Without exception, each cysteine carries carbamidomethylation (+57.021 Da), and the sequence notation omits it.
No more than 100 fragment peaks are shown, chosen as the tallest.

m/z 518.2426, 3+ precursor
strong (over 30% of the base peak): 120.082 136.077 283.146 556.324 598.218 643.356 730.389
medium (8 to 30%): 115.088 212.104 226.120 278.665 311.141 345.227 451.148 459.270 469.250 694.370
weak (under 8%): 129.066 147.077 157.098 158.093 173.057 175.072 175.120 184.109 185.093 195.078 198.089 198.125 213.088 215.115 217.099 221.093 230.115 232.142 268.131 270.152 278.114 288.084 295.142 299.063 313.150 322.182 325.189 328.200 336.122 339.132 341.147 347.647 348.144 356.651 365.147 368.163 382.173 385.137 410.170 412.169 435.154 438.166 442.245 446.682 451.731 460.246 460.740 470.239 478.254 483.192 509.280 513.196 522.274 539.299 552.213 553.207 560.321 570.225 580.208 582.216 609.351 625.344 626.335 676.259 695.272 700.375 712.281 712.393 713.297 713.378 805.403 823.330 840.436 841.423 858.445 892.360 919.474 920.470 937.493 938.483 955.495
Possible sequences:
  FYGDDPQSSPNLGR - 0.99
Molecular formula: C67H97N19O24
Share of listed intensity explained: 86%
Bond coverage: 12 of 13
From protein: Aldehyde dehydrogenase family 3 member B1 (ALDH3B1, P43353)
Location: 271-284
Measured neutral mass: 1551.706 Da
What each peak is: 175.12 y1; 232.14 y2; 345.23 y3; 459.27 y4; 556.32 y5; 278.67 y5^2; 643.36 y6; 322.18 y6^2; 730.39 y7; 858.45 y8; 955.50 y9; 478.25 y9^2; 311.14 b2; 368.16 b3; 483.19 b4; 598.22 b5; 695.27 b6; 823.33 b7; 158.09 y1-17; 215.12 y2-17; 328.20 y3-17; 442.25 y4-17; 539.30 y5-17; 270.15 y5-17^2; 625.34 y6-18; 626.34 y6-17; 840.44 y8-18; 841.42 y8-17; 937.49 y9-18; 938.48 y9-17; 469.25 y9-18^2; 580.21 b5-18; 892.36 b8-18; 283.15 a2; 570.23 a5; 147.08 SS-28 internal; 157.10 SP-28 internal; 173.06 GD internal; 175.07 SS internal; 184.11 PN-28 internal; 185.09 SP internal; 198.13 PQ-28 internal; 212.10 PN internal; 213.09 DP internal; 221.09 YG internal; 226.12 PQ internal; 288.08 GDD internal; 295.14 PQS-18 internal; 313.15 PQS internal; 325.19 PNL internal; 336.12 YGD internal; 341.15 DPQ internal; 385.14 GDDP internal; 451.15 YGDD internal; 120.08 immonium F; 136.08 immonium Y

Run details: Species of origin: Homo sapiens. Peptides were produced with trypsin as the protease. Precursors were fragmented using HCD.